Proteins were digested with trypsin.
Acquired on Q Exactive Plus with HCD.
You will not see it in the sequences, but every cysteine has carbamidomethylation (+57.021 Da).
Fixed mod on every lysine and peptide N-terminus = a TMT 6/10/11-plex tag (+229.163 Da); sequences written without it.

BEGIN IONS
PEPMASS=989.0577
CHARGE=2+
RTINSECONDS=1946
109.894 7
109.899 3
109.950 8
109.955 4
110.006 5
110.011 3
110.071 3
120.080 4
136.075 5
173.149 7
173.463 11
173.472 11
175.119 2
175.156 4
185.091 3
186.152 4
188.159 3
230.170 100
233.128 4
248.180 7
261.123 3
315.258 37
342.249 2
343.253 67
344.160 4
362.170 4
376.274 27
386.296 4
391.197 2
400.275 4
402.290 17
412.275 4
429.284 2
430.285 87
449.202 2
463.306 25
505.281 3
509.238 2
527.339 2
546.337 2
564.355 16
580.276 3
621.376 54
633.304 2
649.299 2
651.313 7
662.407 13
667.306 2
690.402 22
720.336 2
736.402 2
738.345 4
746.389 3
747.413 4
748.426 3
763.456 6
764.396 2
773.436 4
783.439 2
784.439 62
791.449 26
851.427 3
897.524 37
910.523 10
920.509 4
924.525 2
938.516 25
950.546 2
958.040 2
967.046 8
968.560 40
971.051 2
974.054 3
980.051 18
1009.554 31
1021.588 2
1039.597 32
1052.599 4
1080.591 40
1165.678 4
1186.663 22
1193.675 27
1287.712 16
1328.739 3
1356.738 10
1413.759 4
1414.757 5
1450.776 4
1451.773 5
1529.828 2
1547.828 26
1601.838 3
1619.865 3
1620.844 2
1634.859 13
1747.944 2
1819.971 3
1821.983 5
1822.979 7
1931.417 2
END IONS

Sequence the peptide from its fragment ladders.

Precursor m/z 989.0577 at 2+ works out to 1976.101 Da neutral mass.

We read the y series from the C-terminus, starting from water plus a proton (19.018):
y1 376.274: +357.256 = K(+229.16)
y2 463.306: +87.032 = S
y3 564.355: +101.049 = T
y4 621.376: +57.021 = G
y5 784.439: +163.063 = Y
y6 897.524: +113.085 = L/I
y7 968.560: +71.036 = A
y8 1039.597: +71.037 = A
y9 1186.663: +147.066 = F
y10 1287.712: +101.049 = T
y11 1450.776: +163.064 = Y
y12 1547.828: +97.052 = P
y13 1634.859: +87.031 = S
Last y ion to whole peptide (MH+): 342.25 = L/I with the terminal +229.16

Starting from a proton (1.007), the b series reads from the N-terminus:
b1 343.253: +342.246 = L/I with the terminal +229.16
b2 430.285: +87.032 = S
b3 527.339: +97.054 = P
b4 690.402: +163.063 = Y
b5 791.449: +101.047 = T
b6 938.516: +147.067 = F
b7 1009.554: +71.038 = A
b8 1080.591: +71.037 = A
b9 1193.675: +113.084 = L/I
b10 1356.738: +163.063 = Y
b11 1413.759: +57.021 = G
b13 1601.838: +188.079 = maybe G + M, or S + T; order not shown
The last b ion falls 357.26 short of MH+ minus water, which corresponds to K(+229.16)

The spectrum is assigned to LSPYTFAALYGTSK, calculated mass 1976.102 Da. The ladders do not distinguish L from I.

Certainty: 99%
Peak identities:
120.080: immonium F
136.075: immonium Y
185.091: SP internal
230.170: tag ion
233.128: PY-CO internal
261.123: PY internal
315.258: a_1
343.253: b_1
344.160: PYT-H2O internal
362.170: PYT internal
376.274: y_1
391.197: TFAA internal
402.290: a_2
412.275: b_2-H2O
430.285: b_2
449.202: SPYT internal
463.306: y_2
509.238: PYTF internal
527.339: b_3
564.355: y_3
580.276: PYTFA internal
621.376: y_4
651.313: PYTFAA internal
662.407: a_4
690.402: b_4
763.456: a_5
773.436: b_5-H2O
784.439: y_5
791.449: b_5
897.524: y_6
910.523: a_6
920.509: b_6-H2O
938.516: b_6
950.546: y_7-H2O
968.560: y_7
980.051: p-H2O++
1009.554: b_7
1021.588: y_8-H2O
1039.597: y_8
1052.599: a_8
1080.591: b_8
1165.678: a_9
1186.663: y_9
1193.675: b_9
1287.712: y_10
1328.739: a_10
1356.738: b_10
1413.759: b_11
1414.757: b_11 M+1
1450.776: y_11
1451.773: y_11 M+1
1529.828: y_12-H2O
1547.828: y_12
1601.838: b_13
1634.859: y_13